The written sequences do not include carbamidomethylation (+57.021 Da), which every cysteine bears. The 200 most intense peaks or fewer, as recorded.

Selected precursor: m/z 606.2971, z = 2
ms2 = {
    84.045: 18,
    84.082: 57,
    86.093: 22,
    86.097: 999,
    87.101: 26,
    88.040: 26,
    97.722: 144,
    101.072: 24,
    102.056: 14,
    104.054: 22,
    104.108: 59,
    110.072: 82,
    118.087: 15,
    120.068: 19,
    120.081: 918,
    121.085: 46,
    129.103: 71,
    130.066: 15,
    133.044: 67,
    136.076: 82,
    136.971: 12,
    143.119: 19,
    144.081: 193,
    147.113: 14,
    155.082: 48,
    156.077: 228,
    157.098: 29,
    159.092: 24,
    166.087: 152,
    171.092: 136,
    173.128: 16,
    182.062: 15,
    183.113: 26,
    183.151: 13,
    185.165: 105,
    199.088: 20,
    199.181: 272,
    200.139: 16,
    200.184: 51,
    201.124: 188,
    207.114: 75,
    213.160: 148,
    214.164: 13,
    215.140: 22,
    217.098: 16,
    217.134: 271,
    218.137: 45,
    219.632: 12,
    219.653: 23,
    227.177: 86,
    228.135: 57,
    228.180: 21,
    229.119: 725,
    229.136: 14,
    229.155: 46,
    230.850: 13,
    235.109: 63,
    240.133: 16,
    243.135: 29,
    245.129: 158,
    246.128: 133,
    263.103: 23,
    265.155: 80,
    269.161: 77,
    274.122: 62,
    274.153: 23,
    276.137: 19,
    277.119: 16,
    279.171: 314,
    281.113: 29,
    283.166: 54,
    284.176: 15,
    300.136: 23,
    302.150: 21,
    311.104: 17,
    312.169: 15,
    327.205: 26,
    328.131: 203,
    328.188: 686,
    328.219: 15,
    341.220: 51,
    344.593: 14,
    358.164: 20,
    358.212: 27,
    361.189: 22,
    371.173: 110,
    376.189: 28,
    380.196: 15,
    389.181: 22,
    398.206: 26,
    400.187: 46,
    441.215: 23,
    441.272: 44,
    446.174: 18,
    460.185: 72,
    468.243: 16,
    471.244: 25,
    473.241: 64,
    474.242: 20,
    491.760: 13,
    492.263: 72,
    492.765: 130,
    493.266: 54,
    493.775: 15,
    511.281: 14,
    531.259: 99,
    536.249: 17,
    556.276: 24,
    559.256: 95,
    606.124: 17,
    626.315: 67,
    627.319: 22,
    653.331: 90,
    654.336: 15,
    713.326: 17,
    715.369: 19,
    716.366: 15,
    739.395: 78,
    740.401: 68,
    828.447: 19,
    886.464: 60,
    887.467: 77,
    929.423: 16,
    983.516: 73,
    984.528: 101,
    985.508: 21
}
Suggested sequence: CIEGVPGFSFV - moderate
Assignments:
84.045,E-H2O immonium
86.097,L/I immonium
87.101,L/I immonium iso1
102.056,E immonium
118.087,y1
120.081,F immonium
121.085,F immonium iso1
133.044,a1
246.128,a2
265.155,y2
274.122,b2
302.150,internal PGF
389.181,internal PGFS
460.185,b4
531.259,a5
536.249,internal PGFSF
556.276,y5
559.256,b5
653.331,y6
654.336,y6 iso1
713.326,b7
929.423,b9-H2O

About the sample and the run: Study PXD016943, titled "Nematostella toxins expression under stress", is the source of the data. Biological source: Nematostella vectensis. Recorded for this sample: material: whole polyps (3 females pooled); strain: North Carolina population; treatment: control (20 °C, normal conditions). Digest: trypsin. Instrument: Q Exactive, HCD.